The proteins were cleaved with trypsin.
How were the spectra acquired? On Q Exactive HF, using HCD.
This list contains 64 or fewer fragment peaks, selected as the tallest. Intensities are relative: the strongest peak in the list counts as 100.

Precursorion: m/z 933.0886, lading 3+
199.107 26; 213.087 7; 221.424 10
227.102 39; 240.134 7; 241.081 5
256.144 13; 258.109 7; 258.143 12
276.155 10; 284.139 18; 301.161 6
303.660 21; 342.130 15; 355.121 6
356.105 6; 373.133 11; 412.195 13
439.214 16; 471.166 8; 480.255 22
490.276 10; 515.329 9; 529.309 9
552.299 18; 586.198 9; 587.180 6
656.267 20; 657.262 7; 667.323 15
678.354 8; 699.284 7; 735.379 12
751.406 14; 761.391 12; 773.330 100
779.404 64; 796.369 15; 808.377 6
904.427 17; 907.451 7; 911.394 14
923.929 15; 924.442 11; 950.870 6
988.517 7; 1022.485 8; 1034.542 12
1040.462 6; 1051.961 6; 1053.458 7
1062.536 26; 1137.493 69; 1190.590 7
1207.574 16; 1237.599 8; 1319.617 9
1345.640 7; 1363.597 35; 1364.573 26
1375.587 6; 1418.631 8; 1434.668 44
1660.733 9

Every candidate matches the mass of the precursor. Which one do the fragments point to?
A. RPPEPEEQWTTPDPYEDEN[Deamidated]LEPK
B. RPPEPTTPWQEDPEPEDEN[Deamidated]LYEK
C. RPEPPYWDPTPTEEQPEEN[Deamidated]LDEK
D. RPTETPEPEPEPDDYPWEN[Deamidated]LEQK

B, RPPEPTTPWQEDPEPEDEN[Deamidated]LYEK. b and y ions matched: 4 for A, 16 for B, 2 for C and 1 for D.

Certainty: very strong, 99%
Peak labels: 199.107 is int. PT | 213.087 is int. DP | 227.102 is int. PE | 256.144 is int. PW-CO | 258.109 is int. QE | 258.143 is y2-H2O | 276.155 is y2 | 284.139 is int. PW | 342.130 is int. EDP | 355.121 is int. QED-H2O | 373.133 is int. QED | 412.195 is int. PWQ | 439.214 is y3 | 480.255 is b4 | 552.299 is y4 | 586.198 is int. PEDEN[Deamidated] | 656.267 is int. PWQED | 667.323 is y5 | 678.354 is b6 | 699.284 is int. PEDEN[Deamidated]L | 751.406 is a7 | 761.391 is b7-H2O | 779.404 is b7 | 796.369 is y6 | 911.394 is y7 | 1034.542 is a9 | 1062.536 is b9 | 1137.493 is y9 | 1190.590 is b10 | 1319.617 is b11 | 1363.597 is y11 | 1434.668 is b12 | 1660.733 is b14